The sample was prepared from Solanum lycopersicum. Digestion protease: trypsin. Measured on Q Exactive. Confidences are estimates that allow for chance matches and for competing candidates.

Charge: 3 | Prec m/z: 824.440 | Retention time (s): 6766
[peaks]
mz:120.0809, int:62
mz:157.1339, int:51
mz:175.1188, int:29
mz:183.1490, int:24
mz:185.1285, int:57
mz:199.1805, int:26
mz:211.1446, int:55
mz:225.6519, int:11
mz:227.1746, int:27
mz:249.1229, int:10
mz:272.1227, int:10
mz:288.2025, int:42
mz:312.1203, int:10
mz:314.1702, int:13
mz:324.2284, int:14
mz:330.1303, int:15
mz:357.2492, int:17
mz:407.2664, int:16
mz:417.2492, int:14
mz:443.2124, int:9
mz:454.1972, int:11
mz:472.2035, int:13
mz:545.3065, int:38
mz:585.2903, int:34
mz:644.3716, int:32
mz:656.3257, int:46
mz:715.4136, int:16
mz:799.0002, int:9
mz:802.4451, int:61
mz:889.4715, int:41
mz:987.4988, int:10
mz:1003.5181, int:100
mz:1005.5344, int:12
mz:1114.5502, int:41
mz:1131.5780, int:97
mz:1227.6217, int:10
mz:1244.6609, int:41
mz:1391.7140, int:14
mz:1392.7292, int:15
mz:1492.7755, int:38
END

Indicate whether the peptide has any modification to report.
No, there is none to report.

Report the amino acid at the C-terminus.
Arginine, i.e. R.

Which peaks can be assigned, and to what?
y1 +R 175.1188
y2 +L 288.2025
y3 +E 417.2492
y4 +Q 545.3065
y5 +V 644.3716
y6 +A 715.4136
y7 +S 802.4451
y8 +S 889.4715
y9 +N 1003.5181
y10 +Q 1131.5780
y11 +L 1244.6609
y12 +F 1391.7140
y13 +T 1492.7755
b2 +AL 185.1285
b3 +E 314.1702
b4 +E 443.2124
b6 +AA 585.2903
b7 +A 656.3257
y10-NH3 1114.5502
y11-NH3 1227.6217
a2 157.1339
int. PL-CO 183.1490
int. LI-CO 199.1805
int. PL 211.1446
int. LI 227.1746
int. TF 249.1229
int. EAA 272.1227
int. EEA-H2O 312.1203
int. PLI 324.2284
int. EEA 330.1303
imm(F) 120.0809
y12 isotope 1392.7292

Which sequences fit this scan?
ALEEAAAPLITFLQNSSAVQELR
Probability correct: 0.99

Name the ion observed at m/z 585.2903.
The peak at m/z 585.2903 comes from b6, that is, the first 6 residues (ALEEAA), charge 1+.

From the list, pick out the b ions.
b2, b3, b4, b6 and b7.

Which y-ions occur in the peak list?
y1, y2, y3, y4, y5, y6, y7, y8, y9, y10, y11, y12 and y13.